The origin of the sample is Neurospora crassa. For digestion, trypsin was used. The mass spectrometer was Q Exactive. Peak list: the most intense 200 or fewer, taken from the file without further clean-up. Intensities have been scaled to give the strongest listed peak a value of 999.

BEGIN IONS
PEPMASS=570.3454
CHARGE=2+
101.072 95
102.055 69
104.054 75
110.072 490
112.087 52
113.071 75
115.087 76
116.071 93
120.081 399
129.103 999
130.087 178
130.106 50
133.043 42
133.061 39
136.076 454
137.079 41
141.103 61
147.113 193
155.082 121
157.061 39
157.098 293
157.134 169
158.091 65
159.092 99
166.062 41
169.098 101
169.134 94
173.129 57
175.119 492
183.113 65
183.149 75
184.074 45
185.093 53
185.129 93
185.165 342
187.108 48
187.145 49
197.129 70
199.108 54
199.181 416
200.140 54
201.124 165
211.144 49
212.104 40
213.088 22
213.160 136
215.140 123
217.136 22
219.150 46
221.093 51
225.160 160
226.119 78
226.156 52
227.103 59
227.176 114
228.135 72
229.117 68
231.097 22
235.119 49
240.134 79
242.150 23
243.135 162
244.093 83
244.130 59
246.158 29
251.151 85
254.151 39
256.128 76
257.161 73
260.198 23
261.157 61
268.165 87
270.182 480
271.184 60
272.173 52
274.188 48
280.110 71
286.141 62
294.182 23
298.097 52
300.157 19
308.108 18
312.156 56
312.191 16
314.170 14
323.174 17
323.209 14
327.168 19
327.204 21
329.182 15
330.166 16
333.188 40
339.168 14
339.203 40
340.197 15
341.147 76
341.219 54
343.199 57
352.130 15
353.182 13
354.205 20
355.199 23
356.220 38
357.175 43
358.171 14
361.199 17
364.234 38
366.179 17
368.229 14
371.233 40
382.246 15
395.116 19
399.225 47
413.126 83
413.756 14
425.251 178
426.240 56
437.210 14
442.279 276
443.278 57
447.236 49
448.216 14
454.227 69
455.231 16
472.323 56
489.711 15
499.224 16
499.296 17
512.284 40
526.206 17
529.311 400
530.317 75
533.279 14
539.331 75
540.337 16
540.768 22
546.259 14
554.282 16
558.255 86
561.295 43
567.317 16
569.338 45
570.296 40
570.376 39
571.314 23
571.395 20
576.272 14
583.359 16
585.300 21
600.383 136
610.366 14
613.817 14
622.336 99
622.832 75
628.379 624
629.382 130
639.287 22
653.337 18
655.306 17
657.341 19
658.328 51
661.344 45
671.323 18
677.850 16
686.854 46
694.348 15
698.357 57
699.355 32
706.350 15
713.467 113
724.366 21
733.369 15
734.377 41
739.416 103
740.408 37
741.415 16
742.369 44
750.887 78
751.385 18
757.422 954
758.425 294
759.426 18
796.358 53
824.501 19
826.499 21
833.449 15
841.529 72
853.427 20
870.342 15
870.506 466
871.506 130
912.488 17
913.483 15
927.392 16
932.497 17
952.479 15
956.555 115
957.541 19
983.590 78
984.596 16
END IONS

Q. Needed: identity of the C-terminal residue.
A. It is arginine (R).

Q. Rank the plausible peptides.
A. GVLIEVSPAVR
P(correct): 99%
Also possible: none in contention

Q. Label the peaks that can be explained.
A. 129.10 (a2), 757.42 (y7), 628.38 (y6), 175.12 (y1), 270.18 (b3), 870.51 (y8), 529.31 (y5), 758.43 (y7 M+1), 157.10 (b2), 442.28 (y4), 425.25 (y4-NH3), 629.38 (y6 M+1), 871.51 (y8 M+1), 739.42 (y7-H2O), 268.17 (int PAV), 983.59 (y9), 256.13 (int SPA), 530.32 (y5 M+1), 257.16 (y2-NH3), 102.06 (immonium E), 158.09 (y1-NH3), 271.18 (b3 M+1), 443.28 (y4 M+1), 112.09 (immonium R-NH3), 130.11 (a2 M+1), 274.19 (y2), 512.28 (y5-NH3), 356.22 (int LIE), 355.20 (int VSPA), 759.43 (y7 M+2), 984.60 (y9 M+1), 610.37 (y6-H2O)

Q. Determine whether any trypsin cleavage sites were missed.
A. No missed cleavages.